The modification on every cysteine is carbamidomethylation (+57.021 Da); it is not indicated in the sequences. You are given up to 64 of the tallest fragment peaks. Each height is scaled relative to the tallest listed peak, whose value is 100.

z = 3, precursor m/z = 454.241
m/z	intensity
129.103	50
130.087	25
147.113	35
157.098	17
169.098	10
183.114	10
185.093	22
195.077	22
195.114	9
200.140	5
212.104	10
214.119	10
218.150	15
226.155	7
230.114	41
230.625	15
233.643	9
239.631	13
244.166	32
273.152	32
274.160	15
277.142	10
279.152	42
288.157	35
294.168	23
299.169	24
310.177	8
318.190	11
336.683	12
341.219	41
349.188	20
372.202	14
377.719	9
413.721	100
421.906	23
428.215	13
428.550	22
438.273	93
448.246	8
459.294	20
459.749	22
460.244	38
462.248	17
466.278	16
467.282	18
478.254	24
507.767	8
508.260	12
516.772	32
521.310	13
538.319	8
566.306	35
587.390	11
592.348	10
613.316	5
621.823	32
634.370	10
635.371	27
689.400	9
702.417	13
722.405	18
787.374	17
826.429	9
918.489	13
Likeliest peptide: TQVNSEDKGALAK, near certain
Formula: C56H97N17O22; Calculated monoisotopic mass: 1359.6994 Da; Protein match: Large ribosomal subunit protein eL8 (RPL7A, P62424); Position in protein: 205-217; Protein's organism: Homo sapiens; Neutral mass: 1359.701 Da; Stretches of unproven order: T1-Q2, S5-E6, G9-L11
Peaks accounted for: y1-H2O = 129.103, y1-NH3 = 130.087, y1 = 147.113, y2-H2O = 200.140, b2-H2O = 212.104, y2 = 218.150, b2 = 230.114, y5 = 459.294, y9++ = 459.749, y10-H2O++ = 507.767, y10-NH3++ = 508.260, y10++ = 516.772, y11++ = 566.306, y6 = 587.390, y12-NH3++ = 621.823, y7 = 702.417, y9 = 918.489

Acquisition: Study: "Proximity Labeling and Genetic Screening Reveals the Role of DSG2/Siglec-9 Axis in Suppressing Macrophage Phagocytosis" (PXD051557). Sampled organism(s): Homo sapiens. Recorded for this sample: strain: A375 melanoma cell line; material: cells; extract: streptavidin enrichment of biotinylated proteins. Protease for the digest: trypsin. Fragmentation by HCD; spectra measured on Q Exactive.